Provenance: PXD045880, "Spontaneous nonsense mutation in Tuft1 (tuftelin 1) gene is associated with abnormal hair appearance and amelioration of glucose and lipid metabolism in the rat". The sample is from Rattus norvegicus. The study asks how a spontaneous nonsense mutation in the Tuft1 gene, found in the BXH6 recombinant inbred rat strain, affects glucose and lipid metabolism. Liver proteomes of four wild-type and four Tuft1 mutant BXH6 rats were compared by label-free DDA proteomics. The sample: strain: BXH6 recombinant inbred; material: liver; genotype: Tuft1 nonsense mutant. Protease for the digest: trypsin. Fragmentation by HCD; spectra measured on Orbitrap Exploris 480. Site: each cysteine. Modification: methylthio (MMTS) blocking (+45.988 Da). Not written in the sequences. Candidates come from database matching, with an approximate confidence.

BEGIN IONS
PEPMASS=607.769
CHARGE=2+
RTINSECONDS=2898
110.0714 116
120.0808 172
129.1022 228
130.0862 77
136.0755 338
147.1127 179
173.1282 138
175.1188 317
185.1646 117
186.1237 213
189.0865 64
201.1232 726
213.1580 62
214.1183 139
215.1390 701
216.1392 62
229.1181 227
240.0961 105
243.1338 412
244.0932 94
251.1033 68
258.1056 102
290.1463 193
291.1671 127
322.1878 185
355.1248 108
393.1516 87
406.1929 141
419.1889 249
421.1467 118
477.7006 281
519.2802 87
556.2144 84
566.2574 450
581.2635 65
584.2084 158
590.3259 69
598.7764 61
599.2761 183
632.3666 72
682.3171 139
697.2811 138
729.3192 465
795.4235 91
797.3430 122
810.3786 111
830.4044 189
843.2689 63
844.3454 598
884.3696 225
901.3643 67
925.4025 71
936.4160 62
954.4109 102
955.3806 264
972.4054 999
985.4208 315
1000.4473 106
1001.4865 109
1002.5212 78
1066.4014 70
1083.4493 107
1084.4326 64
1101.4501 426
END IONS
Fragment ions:
  175.1188 y1 +R
  290.1463 y2 +D
  419.1889 y3 +E
  566.2574 y4 +F
  729.3192 y5 +Y
  844.3454 y6 +D
  972.4054 y7 +Q
  1101.4501 y8 +E
  243.1338 b2 +IE
  925.4025 b7
  955.3806 y7-NH3
  477.7006 y7-H2O++
  215.1390 a2
  244.0932 int(QD)
  120.0808 imm F
  136.0755 imm Y
What it could be:
- IEQDYFEDR - confident, 99%
Modified residues: none
Elemental formula: C53H75N13O20
Cleavages seen: 8 of 8
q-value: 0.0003
From protein: Metaxin-2 (Mtx2, F7FAZ7)
Protein positions: 249-257
Taxon: Rattus norvegicus
Neutral mass: 1213.523 Da
Order not shown by the fragments: none
Likely interfering peptide: DITSDTSGDFR, charge 2, m/z 607.27; its peaks: b2 229.1181, y2 322.1878, y5 581.2635, y6 682.3171, y7 797.3430, y8 884.3696, y9 985.4208